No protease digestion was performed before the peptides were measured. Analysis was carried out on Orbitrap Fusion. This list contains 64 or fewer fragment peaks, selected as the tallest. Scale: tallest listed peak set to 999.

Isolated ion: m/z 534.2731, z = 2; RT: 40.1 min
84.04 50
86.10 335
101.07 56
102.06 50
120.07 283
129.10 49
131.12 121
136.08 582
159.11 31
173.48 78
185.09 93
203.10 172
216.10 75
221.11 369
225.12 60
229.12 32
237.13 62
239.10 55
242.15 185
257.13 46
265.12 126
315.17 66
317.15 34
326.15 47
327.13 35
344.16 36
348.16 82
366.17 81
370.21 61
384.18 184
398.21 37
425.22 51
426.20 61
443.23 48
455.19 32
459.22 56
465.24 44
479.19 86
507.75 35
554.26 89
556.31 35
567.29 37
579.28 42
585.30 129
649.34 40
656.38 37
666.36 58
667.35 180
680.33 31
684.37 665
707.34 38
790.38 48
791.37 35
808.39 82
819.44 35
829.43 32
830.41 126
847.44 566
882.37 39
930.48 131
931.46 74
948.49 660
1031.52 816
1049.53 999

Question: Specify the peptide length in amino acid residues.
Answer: It has 9 residues.

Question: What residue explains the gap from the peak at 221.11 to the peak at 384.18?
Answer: That is a gap of 163.07, so it matches tyrosine (Y) (residue mass 163.06).

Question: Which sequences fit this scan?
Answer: LQQTNVYTT
ID confidence: very strong

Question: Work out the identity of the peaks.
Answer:
mz,ion
84.04,imm. Q-NH3
86.10,imm. L/I
101.07,imm. Q
102.06,y1-H2O
120.07,y1
136.08,imm. Y
203.10,y2-H2O
216.10,internal TN
221.11,y2
225.12,b2-NH3
237.13,internal YT-CO
242.15,b2
257.13,internal QQ
265.12,internal YT
315.17,internal TNV
326.15,internal QTN-H2O
344.16,internal QTN
366.17,y3-H2O
370.21,b3
384.18,y3
443.23,internal QTNV
465.24,y4-H2O
567.29,b5-H2O
579.28,y5-H2O
585.30,b5
656.38,a6
666.36,b6-H2O
667.35,b6-NH3
680.33,y6-H2O
684.37,b6
808.39,y7-H2O
819.44,a7
829.43,b7-H2O
830.41,b7-NH3
847.44,b7
930.48,b8-H2O
931.46,b8-NH3
948.49,b8

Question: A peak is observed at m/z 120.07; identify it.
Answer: m/z 120.07 is due to y1, that is, the last residue (T), charge 1+.

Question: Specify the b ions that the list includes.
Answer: b2, b3, b5, b6, b7 and b8.